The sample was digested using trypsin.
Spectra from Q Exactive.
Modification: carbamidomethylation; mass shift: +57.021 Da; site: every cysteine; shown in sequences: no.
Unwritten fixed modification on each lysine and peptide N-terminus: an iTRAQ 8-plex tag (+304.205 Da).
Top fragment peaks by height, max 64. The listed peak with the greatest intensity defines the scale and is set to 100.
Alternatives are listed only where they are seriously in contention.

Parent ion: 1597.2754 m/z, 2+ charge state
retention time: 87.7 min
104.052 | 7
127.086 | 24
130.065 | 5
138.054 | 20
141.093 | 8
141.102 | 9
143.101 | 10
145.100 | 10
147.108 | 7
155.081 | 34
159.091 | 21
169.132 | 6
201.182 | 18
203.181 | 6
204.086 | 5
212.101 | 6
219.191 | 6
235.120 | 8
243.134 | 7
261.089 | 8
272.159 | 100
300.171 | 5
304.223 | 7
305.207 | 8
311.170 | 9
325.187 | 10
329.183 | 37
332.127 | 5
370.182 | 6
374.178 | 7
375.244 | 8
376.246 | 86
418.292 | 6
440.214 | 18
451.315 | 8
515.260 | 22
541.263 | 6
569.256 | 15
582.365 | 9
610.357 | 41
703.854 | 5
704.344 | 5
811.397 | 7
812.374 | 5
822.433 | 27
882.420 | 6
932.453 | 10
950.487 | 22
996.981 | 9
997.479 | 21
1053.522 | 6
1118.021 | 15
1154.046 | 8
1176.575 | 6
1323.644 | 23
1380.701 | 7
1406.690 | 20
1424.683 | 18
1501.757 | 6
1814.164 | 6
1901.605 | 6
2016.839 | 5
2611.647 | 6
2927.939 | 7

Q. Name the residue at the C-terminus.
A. Valine [V].

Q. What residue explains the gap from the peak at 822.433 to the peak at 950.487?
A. Gap of 128.054 observed, consistent with residue mass 128.059 for glutamine (Q).

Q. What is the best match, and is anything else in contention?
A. {"APHPDQPEFTPVQDELEAMELWGPGV": "confident"}

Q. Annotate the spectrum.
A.
y3 272.159
y4 329.183
y5 515.260
b1 376.246
b3 610.357
b5 822.433
b6 950.487
b8 1176.575
b9 1323.644
b10 1424.683
b14 2+ 932.453
b15 2+ 996.981
b16 2+ 1053.522
b17 2+ 1118.021
y4-H2O 311.170
b10-H2O 1406.690
a3 582.365
int(GP-CO) 127.086
int(GP) 155.081
int(GPG) 212.101
int(ME) 261.089
int(EAM) 332.127
imm. M 104.052
imm. W 159.091
tag ion 305.207
b15 2+ iso1 997.479